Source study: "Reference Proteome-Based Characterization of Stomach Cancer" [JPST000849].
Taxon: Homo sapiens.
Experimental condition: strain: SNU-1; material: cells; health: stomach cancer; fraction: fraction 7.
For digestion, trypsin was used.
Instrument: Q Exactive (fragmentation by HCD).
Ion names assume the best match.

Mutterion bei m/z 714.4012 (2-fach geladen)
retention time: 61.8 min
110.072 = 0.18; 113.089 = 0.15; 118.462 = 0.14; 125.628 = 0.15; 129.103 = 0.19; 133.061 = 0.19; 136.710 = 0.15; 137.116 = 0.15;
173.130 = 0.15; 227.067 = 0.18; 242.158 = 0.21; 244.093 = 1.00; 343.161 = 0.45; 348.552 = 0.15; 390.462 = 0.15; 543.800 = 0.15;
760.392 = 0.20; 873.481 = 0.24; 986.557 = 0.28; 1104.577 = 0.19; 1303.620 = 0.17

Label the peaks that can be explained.
242.158 [y2+]; 760.392 [y6+]; 873.481 [y7+]; 986.557 [y8+]; 244.093 [b2+]; 343.161 [b3+]; 137.116 [y1-H2O+]; 227.067 [b2-NH3+]; 110.072 [imm. H]

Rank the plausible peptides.
DQVVILHHMLSK(+8)
Probability: 99%
Could also be: n/a

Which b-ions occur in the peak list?
b2 and b3.